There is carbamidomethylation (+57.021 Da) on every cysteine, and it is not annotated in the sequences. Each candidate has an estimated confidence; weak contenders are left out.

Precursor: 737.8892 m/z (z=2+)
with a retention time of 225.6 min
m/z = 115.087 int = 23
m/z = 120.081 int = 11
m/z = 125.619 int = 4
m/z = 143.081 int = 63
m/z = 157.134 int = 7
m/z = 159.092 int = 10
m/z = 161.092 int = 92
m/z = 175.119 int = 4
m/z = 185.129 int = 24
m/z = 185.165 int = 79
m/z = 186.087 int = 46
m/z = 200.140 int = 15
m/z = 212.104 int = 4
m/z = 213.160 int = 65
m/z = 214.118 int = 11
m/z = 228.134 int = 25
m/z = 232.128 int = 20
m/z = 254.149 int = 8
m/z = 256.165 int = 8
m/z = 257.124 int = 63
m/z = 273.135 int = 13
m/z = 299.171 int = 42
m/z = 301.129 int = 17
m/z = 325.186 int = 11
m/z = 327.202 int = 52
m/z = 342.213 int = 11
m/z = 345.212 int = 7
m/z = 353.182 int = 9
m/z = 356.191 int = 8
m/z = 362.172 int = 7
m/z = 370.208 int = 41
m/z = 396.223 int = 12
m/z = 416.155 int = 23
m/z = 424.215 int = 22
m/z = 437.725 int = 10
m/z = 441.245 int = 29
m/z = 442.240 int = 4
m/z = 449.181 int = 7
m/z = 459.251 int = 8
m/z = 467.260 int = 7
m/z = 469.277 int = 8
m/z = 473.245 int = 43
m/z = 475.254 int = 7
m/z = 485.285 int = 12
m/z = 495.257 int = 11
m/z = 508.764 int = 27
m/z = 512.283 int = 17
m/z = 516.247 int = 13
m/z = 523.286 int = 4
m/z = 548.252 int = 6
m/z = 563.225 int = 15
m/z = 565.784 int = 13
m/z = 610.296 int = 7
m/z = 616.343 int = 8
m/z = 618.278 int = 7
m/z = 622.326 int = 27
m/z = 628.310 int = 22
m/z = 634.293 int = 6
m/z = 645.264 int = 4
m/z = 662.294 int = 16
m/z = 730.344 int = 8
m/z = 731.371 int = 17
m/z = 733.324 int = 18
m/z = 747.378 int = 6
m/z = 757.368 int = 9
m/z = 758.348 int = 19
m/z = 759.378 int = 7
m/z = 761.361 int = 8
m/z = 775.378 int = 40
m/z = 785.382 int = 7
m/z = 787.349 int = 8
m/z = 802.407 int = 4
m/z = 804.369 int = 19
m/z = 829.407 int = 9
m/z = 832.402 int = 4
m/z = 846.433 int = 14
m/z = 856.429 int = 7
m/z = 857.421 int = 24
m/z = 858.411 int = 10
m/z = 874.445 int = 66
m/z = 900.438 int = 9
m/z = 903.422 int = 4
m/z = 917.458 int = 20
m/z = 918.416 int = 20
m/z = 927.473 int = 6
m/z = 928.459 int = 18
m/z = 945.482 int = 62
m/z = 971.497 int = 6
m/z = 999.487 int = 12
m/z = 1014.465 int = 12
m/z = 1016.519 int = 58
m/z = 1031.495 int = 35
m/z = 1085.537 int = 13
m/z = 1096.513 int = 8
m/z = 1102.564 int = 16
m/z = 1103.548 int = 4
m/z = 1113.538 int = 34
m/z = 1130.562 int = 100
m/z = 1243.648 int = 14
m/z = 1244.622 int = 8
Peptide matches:
- LVNWDFVAANLAAA	confident
Modified residues: none
Matched intensity: 66%
Neutral mass: 1473.764 Da
Residues the ladder does not order: L1-V2, W4-D5
Assigned peaks: 161.092 = y2, 232.128 = y3, 345.212 = y4, 459.251 = y5, 213.160 = b2, 327.202 = b3, 628.310 = b5, 775.378 = b6, 874.445 = b7, 945.482 = b8, 1016.519 = b9, 1130.562 = b10, 1243.648 = b11, 143.081 = y2-18, 214.118 = y3-18, 610.296 = b5-18, 757.368 = b6-18, 758.348 = b6-17, 856.429 = b7-18, 857.421 = b7-17, 927.473 = b8-18, 928.459 = b8-17, 999.487 = b9-17, 1113.538 = b10-17, 185.165 = a2, 747.378 = a6, 1102.564 = a10, 157.134 = int LA-28, 185.129 = int LA, 186.087 = int AN, 200.140 = int NL-28, 228.134 = int NL, 256.165 = int LAA, 257.124 = int AAN, 273.135 = int NW-28, 299.171 = int ANL, 301.129 = int NW, 356.191 = int VAAN, 362.172 = int DFV, 370.208 = int AANL, 416.155 = int NWD, 449.181 = int WDF, 548.252 = int WDFV, 563.225 = int NWDF, 120.081 = F immonium, 159.092 = W immonium

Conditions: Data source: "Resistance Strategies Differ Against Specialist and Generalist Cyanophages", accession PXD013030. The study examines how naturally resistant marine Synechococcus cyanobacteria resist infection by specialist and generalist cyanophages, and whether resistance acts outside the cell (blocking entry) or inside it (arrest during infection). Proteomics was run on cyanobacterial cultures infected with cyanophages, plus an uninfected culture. Sample details: organism: Synechococcus; treatment: cyanophage infection. Proteolysis: trypsin. Peptides were fragmented with HCD and the spectra were recorded on Q Exactive.